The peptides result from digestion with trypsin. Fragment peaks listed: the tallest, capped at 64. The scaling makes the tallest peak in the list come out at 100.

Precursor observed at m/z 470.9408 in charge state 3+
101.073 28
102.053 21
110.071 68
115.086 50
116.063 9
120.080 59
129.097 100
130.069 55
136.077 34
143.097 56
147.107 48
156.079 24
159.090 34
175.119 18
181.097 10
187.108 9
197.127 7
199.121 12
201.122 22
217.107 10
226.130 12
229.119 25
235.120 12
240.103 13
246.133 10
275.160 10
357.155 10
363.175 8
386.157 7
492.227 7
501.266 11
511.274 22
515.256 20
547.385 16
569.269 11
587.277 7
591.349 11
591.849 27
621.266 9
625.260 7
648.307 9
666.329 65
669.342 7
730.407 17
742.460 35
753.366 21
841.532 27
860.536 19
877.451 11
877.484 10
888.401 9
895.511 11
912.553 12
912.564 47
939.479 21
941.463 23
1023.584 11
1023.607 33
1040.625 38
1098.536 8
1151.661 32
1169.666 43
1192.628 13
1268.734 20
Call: AAVEQAVTRPIQK (very likely)
Molecular formula: C61H107N19O19; Calculated mass: 1409.7991 Da; Explained intensity: 22%; Bonds covered: 6 of 12; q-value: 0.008; Order taken from the database: T8-K13
Matched peaks: 115.086 a2, 912.564 y8, 1169.666 y10, 1040.625 y9, 742.460 y6, 1151.661 y10-H2O, 101.073 imm Q, 841.532 y7, 1268.734 y11